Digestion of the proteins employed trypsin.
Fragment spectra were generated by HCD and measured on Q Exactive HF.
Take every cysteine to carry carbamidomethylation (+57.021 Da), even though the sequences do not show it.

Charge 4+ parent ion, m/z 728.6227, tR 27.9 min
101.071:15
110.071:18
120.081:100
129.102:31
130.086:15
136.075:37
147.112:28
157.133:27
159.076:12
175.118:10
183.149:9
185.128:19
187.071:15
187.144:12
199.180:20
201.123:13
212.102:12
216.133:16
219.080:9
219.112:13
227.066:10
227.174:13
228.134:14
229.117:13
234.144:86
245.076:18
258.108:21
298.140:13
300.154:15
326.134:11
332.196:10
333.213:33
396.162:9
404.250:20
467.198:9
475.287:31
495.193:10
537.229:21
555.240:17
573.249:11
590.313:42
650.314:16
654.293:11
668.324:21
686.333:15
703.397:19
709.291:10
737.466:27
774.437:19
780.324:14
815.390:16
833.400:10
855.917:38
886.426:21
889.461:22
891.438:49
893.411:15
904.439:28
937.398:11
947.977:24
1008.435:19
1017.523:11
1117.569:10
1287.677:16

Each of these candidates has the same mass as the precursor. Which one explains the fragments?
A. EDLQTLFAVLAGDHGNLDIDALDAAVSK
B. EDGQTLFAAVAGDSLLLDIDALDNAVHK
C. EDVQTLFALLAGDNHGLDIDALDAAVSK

Option C, EDVQTLFALLAGDNHGLDIDALDAAVSK. Matched ions (b and y): 15 for A, 2 for B and 20 for C.

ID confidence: very strong, 99%
Peak labels: Imm-Q 101.071, Imm-H 110.071, Imm-F 120.081, y1-H2O 129.102, y1-NH3 130.086, y1 147.112, internal-AL-CO 157.133, internal-DA-CO 159.076, internal-AL 185.128, internal-DA 187.071, internal-LL-CO 199.180, internal-LD-CO 201.123, y2-H2O 216.133, internal-FA 219.112, b2-H2O 227.066, internal-LL 227.174, internal-VQ 228.134, internal-LD 229.117, y2 234.144, b2 245.076, internal-DAA 258.108, internal-IDA 300.154, b3-H2O 326.134, internal-LFA 332.196, y3 333.213, y4 404.250, y5 475.287, b5-H2O 555.240, b5 573.249, y6 590.313, b6-H2O 668.324, b6 686.333, y7 703.397, y8 774.437, b7-H2O 815.390, b7 833.400, y17^2+ 855.917, b8-H2O 886.426, y9 889.461, y18^2+ 891.438, b8 904.439, y19^2+ 947.977, b9 1017.523, y11 1117.569, y13 1287.677